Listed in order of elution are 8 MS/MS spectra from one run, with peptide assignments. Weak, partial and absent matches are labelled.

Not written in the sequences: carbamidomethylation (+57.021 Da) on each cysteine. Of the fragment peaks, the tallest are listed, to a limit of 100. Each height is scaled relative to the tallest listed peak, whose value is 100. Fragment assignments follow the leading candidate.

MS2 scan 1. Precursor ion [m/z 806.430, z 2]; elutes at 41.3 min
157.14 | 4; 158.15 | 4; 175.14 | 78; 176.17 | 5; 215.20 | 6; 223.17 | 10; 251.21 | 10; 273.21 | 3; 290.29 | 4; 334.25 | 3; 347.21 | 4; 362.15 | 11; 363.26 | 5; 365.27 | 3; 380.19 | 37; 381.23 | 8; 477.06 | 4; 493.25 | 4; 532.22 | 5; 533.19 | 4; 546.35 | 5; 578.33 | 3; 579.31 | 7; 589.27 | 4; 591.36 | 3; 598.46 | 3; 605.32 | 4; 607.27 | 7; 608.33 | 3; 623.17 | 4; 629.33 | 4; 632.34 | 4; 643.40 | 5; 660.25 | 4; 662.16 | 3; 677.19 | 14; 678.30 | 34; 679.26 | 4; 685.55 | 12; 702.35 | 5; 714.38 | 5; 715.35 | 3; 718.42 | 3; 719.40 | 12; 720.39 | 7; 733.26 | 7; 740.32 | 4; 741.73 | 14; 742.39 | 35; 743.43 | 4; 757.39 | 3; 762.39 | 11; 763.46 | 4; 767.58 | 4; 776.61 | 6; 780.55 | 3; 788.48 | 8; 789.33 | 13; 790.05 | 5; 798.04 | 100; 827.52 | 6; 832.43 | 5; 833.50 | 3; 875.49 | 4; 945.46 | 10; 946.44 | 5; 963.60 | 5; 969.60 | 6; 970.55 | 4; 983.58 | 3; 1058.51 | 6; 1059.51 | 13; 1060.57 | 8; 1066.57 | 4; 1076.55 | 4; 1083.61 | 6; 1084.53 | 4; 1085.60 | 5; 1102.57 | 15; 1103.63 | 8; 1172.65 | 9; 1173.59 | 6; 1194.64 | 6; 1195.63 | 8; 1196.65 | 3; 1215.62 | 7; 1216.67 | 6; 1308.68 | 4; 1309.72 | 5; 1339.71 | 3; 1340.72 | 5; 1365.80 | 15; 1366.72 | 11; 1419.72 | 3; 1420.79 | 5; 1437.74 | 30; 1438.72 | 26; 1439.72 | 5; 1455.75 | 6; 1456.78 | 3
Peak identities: -
Interpretation: no confident match

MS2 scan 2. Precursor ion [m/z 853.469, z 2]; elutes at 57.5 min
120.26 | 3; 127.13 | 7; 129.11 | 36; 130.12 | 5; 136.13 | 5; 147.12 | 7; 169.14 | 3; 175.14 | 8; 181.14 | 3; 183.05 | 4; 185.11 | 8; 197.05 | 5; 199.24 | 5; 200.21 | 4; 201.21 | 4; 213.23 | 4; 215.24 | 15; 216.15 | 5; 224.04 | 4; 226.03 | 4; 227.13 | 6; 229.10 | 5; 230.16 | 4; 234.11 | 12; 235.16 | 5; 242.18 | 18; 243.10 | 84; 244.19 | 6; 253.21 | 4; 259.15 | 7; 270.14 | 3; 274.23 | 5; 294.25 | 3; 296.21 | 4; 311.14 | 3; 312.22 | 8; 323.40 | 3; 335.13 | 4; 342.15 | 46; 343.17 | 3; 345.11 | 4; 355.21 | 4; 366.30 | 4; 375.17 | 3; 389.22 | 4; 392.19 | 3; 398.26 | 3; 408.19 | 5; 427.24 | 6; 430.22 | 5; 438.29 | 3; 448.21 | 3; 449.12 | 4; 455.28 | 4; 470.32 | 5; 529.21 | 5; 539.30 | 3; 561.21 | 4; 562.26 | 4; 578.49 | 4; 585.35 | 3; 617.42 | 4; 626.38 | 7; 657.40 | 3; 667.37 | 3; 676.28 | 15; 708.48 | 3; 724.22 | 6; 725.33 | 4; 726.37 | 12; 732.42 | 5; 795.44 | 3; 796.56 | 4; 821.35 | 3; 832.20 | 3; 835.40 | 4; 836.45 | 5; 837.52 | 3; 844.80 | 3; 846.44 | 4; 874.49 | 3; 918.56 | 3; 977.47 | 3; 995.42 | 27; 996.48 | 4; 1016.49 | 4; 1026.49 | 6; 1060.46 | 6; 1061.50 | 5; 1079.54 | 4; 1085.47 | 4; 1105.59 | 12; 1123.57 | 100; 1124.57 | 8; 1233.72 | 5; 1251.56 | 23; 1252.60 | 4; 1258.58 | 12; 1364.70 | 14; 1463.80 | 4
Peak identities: 147.12 -> y1 +K; 234.11 -> y2 +S; 335.13 -> y3 +T; 448.21 -> y4 +L; 585.35 -> y5 +D(na); 1026.49 -> y10; 1123.57 -> y11 +P; 562.26 -> y11++; 1251.56 -> y12 +K; 1364.70 -> y13 +I; 1463.80 -> y14 +V; 732.42 -> y14++; 243.10 -> b2 +IE; 342.15 -> b3 +V; 455.28 -> b4 +I; 1258.58 -> b12; 129.11 -> y1-H2O; 430.22 -> y4-H2O; 667.37 -> y6-NH3; 836.45 -> y8-H2O; 1105.59 -> y11-H2O; 835.40 -> b8-NH3; 215.24 -> a2; 427.24 -> a4; 837.52 -> y8-H2O M+1; 1124.57 -> y11 M+1; 1252.60 -> y12 M+1
Interpretation: IEVIKPGDLGVDLTSK plus a sodium ion in place of a proton (+21.982 Da), site not determined
Est. probability: 90%

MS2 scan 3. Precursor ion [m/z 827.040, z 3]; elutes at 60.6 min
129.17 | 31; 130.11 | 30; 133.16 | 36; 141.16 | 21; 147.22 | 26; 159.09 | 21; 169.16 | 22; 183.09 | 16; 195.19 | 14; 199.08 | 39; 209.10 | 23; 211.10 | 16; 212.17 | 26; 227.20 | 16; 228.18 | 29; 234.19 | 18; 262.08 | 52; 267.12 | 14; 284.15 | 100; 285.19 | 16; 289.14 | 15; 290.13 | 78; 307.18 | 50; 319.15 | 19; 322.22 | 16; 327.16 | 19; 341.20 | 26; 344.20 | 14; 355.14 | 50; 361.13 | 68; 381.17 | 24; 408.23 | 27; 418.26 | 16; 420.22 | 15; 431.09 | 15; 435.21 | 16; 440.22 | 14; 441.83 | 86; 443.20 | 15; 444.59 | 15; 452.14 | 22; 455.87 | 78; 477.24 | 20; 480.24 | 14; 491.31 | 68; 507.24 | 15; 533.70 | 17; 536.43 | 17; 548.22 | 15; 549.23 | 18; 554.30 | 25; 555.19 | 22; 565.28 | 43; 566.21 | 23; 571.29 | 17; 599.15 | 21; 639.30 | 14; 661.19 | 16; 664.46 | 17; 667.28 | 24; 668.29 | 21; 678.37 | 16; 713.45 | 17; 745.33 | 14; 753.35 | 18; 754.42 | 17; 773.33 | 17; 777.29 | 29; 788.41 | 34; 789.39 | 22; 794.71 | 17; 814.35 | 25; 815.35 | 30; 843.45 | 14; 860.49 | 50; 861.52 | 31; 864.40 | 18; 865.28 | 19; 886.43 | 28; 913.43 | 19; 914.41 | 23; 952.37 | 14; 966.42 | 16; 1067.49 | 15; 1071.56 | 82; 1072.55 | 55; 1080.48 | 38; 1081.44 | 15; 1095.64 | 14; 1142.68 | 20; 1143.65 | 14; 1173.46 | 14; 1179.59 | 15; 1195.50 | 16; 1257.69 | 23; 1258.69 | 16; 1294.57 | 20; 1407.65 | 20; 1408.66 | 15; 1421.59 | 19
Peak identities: 147.22 -> y1 +K; 307.18 -> y2 +C; 420.22 -> y3 +L; 549.23 -> y4 +E; 678.37 -> y5 +E; 777.29 -> y6 +V; 864.40 -> y7 +S; 1195.50 -> y10 +D(na)GH; 1294.57 -> y11 +V; 1407.65 -> y12 +I; 865.28 -> y15++ +HAI; 1095.64 -> y19++; 290.13 -> b2 +CE; 361.13 -> b3 +A; 565.28 -> b5 +FG; 1421.59 -> b12; 966.42 -> b17++; 129.17 -> y1-H2O; 289.14 -> y2-H2O; 133.16 -> a1; 262.08 -> a2; 480.24 -> b8++ or a4; 159.09 -> Imm-W; 1408.66 -> y12 M+1
Interpretation: CEAFGWHAIIVDGHSVEELCK with a sodium ion in place of a proton (+21.982 Da); the site is not settled
Est. probability: 90%

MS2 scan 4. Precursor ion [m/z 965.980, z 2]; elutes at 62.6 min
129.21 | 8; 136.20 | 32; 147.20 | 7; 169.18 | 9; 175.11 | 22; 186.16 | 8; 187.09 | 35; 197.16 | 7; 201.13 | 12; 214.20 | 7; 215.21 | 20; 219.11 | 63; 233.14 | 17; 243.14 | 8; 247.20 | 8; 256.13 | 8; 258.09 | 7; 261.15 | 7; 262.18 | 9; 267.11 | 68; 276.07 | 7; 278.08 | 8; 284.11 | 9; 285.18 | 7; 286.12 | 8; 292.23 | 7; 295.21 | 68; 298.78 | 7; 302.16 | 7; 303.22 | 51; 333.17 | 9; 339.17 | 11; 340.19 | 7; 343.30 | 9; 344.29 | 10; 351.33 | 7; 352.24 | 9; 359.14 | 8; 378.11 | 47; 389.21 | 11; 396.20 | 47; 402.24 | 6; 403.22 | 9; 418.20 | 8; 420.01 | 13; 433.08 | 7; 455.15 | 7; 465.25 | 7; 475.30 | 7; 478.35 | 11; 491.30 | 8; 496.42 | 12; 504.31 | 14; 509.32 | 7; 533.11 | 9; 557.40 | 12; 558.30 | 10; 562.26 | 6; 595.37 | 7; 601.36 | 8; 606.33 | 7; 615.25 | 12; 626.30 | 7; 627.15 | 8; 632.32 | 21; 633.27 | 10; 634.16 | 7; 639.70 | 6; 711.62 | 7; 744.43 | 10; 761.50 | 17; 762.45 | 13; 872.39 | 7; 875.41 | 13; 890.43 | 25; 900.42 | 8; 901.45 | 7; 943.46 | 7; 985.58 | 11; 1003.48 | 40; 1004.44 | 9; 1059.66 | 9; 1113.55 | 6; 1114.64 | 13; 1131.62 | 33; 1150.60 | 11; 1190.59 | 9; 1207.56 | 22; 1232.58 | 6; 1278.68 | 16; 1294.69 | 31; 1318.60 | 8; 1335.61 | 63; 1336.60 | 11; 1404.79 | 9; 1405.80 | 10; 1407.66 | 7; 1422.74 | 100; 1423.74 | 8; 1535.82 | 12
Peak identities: -
Interpretation: unidentified

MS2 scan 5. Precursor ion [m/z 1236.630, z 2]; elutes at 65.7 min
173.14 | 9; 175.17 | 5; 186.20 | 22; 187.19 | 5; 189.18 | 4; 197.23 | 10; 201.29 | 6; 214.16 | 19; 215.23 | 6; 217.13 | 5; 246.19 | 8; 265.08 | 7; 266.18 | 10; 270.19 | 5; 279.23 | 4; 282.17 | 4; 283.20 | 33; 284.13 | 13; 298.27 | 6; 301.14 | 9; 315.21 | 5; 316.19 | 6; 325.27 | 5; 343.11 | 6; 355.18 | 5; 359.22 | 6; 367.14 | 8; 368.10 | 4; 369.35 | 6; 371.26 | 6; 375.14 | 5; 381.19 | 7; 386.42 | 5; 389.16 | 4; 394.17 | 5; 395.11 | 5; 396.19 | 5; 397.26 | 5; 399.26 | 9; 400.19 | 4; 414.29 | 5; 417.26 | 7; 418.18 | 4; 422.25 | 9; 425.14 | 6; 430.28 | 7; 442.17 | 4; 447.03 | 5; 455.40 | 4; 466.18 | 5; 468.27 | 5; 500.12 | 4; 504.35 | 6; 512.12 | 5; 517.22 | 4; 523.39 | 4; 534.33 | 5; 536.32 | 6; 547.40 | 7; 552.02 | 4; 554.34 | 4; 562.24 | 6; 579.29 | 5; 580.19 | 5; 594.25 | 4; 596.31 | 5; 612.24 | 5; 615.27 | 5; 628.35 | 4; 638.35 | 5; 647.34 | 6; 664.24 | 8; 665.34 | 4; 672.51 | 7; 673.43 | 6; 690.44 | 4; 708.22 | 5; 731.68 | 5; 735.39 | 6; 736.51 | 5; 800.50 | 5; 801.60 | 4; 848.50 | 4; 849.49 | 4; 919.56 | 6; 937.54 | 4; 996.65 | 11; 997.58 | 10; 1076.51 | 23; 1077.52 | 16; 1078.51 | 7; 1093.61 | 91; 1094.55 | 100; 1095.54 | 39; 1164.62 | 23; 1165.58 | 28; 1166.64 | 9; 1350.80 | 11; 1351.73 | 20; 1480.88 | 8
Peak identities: 175.17 -> y1 +R; 246.19 -> y2 +A; 359.22 -> y3 +L; 430.28 -> y4 +A; 673.43 -> y6 +N(deam)Q; 997.58 -> y9 +PVQ; 1094.55 -> y10 +P; 1165.58 -> y11 +A; 1351.73 -> y12 +W; 1480.88 -> y13 +E; 214.16 -> b2 +NV; 301.14 -> b3 +S; 414.29 -> b4 +I; 1076.51 -> y10-H2O; 197.23 -> b2-NH3; 283.20 -> b3-H2O; 396.19 -> b4-H2O; 612.24 -> b6-NH3; 186.20 -> a2; 1093.61 -> a10; 1077.52 -> y10-H2O M+1; 1095.54 -> y10 M+1; 1166.64 -> y11 M+1
Interpretation: NVSINTVTYEWAPPVQN(deam)QALAR
Est. probability: 50%
Competing matches: NVSINTVTYEWAPPVQNQ(deam)ALAR (20%); NVSINTVTYEWAPPVQ(deam)NQALAR (15%); NVSIN(deam)TVTYEWAPPVQNQALAR (5%)
The site of the modification is ambiguous.

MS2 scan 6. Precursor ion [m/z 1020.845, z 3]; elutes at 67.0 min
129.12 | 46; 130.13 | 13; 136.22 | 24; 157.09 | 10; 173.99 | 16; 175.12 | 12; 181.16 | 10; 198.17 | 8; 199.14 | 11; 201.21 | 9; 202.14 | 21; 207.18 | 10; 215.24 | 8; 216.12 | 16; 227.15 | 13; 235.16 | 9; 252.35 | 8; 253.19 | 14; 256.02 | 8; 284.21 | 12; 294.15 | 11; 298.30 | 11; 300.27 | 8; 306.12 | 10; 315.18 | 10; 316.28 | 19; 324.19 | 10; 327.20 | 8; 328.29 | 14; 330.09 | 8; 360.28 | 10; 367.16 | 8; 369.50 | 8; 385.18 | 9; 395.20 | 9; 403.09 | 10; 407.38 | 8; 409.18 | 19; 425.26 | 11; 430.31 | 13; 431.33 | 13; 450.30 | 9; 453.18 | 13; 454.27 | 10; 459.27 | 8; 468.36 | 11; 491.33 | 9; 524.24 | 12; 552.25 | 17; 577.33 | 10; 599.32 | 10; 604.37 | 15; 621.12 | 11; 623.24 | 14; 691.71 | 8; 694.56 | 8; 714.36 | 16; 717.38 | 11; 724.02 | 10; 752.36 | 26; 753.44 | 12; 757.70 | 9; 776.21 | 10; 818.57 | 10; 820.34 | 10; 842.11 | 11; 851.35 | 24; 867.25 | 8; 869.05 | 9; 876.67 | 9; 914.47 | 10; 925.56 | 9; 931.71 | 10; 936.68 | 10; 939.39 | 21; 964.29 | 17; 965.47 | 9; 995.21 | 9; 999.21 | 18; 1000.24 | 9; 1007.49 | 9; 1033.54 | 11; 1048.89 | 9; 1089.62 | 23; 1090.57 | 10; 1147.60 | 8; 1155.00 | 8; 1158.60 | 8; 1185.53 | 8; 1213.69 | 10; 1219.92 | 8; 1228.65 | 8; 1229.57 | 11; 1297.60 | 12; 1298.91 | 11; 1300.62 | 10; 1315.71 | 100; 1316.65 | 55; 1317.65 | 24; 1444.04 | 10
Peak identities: 175.12 -> y1 +R; 491.33 -> y5; 604.37 -> y6 +L; 717.38 -> y7 +L; 818.57 -> y8 +T; 1089.62 -> y11 +TGL; 1315.71 -> y13 +PE; 552.25 -> b5; 623.24 -> b6 +A; 752.36 -> b7 +E; 851.35 -> b8 +V; 1228.65 -> b22++; 157.09 -> y1-H2O; 315.18 -> y3-H2O; 409.18 -> a4; 524.24 -> a5; 136.22 -> Imm-Y; 753.44 -> b7 M+1; 1090.57 -> y11 M+1; 1316.65 -> y13 M+1
Interpretation: VEAHDAEVLCLEYSKPETGLTLLASASR picked at isotope +1
Est. probability: 99%
PTMs: only the fixed ones
Calculated mass: 3058.5281 Da
Stretches of unproven order: V1-D5, L9-K15, P16-E17, T18-L20, A24-S27

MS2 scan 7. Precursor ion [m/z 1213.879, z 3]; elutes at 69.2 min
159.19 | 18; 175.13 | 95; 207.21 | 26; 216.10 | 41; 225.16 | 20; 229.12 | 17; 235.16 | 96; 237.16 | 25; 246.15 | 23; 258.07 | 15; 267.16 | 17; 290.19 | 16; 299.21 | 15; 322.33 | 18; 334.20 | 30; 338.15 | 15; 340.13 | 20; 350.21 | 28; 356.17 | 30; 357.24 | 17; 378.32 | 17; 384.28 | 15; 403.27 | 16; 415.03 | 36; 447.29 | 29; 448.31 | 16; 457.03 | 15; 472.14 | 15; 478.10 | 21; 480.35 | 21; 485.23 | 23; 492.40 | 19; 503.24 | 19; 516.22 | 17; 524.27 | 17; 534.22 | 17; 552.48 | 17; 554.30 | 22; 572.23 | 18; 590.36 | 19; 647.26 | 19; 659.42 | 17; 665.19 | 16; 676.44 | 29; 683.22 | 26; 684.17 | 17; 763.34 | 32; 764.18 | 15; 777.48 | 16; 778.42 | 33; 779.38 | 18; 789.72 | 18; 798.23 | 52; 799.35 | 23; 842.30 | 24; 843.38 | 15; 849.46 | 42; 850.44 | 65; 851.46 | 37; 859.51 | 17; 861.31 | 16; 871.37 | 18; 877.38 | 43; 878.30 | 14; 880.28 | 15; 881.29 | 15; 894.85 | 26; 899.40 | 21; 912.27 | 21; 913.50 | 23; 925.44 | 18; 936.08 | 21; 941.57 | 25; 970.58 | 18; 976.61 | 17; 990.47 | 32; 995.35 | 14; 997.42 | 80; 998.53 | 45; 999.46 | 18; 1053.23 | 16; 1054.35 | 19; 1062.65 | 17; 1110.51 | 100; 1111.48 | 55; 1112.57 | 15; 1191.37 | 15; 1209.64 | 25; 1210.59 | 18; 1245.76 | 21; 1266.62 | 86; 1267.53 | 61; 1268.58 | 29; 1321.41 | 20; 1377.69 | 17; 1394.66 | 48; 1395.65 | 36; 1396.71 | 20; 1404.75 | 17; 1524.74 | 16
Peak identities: 175.13 -> y1 +R; 290.19 -> y2 +D; 403.27 -> y3 +L; 676.44 -> y5 +LC; 763.34 -> y6 +S; 850.44 -> y7 +S; 997.42 -> y8 +F; 1110.51 -> y9 +L; 1209.64 -> y10 +V; 1266.62 -> y11 +G; 1394.66 -> y12 +Q; 159.19 -> b2 +TG; 216.10 -> b3 +G; 842.30 -> b9; 1377.69 -> y12-NH3; 764.18 -> y6 M+1; 843.38 -> b9 M+1; 851.46 -> y7 M+1; 998.53 -> y8 M+1; 1111.48 -> y9 M+1; 1210.59 -> y10 M+1; 1267.53 -> y11 M+1; 1395.65 -> y12 M+1
Interpretation: TGGM(ox)SASPHVLPDDSHMDTYEQGVLFSSLCLDR picked at isotope +1
Est. probability: 95%
PTMs: oxidation on M4
Calculated mass: 3637.6123 Da
Stretches of unproven order: T1-G2, M4-H9, V10-E21, L29-C30

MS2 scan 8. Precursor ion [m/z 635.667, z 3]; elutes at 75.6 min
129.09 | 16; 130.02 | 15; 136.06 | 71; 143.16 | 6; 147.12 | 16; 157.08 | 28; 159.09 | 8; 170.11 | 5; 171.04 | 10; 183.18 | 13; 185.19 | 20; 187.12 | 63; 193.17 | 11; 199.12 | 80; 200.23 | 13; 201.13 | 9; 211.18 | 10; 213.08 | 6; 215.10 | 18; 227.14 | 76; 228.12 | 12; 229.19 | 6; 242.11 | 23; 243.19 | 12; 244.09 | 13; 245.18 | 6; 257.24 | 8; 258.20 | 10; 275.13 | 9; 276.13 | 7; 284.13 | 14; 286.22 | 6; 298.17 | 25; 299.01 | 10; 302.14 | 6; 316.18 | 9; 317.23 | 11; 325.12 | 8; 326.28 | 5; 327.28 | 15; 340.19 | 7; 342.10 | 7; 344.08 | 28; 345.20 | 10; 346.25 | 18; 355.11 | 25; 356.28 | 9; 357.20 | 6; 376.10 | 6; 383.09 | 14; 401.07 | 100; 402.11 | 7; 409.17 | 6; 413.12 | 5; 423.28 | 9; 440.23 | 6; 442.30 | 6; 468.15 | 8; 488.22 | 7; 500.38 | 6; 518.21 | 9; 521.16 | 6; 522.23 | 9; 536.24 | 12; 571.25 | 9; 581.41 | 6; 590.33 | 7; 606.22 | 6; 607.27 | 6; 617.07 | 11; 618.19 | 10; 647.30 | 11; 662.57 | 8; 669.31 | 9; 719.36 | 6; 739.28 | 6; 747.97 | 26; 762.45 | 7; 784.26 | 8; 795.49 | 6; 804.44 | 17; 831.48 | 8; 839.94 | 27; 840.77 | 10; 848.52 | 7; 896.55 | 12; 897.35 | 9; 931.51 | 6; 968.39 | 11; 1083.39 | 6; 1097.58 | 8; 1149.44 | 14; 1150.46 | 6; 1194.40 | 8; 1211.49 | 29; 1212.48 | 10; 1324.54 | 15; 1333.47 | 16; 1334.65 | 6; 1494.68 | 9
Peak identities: 147.12 -> y1 +K; 275.13 -> y2 +Q; 346.25 -> y3 +A; 242.11 -> y4++ +D(na); 669.31 -> y6 +EG; 784.26 -> y7 +D; 897.35 -> y8 +L; 968.39 -> y9 +A; 1097.58 -> y10 +E; 1211.49 -> y11 +N; 606.22 -> y11++; 1324.54 -> y12 +I; 719.36 -> y13++ +L; 1494.68 -> y14 +G; 747.97 -> y14++; 804.44 -> y15++ +I; 839.94 -> y16++ +A; 896.55 -> y17++ +L; 227.14 -> b2 +IL; 298.17 -> b3 +A; 468.15 -> b5 +IG; 581.41 -> b6 +L; 129.09 -> y1-H2O; 522.23 -> y5-H2O; 795.49 -> y15-H2O++; 199.12 -> a2; 1212.48 -> y11 M+1
Interpretation: ILAIGLINEALDEGDAQK + a sodium ion in place of a proton (+21.982 Da) (site open)
Est. probability: 90%

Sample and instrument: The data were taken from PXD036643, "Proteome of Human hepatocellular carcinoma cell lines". Taxon: Homo sapiens. Cells lysed in T-PER with sonication, FASP trypsin digestion, high-pH reversed-phase tip fractionation into six fractions; nanoLC C18 80-min gradient on Orbitrap Fusion Lumos, DDA with HCD and ion-trap MS2. Conditions of this sample: run type: fraction series; strain: HCCLM3; material: cultured cells; health: hepatocellular carcinoma; medium: DMEM with 10% fetal bovine serum; extract: whole-cell lysate tryptic peptides, high-pH reversed-phase fractionated; fraction: 5. The protein sample was treated with trypsin for digestion. Fragmented by HCD. Fragment masses are of low resolution, good to about 0.5 m/z.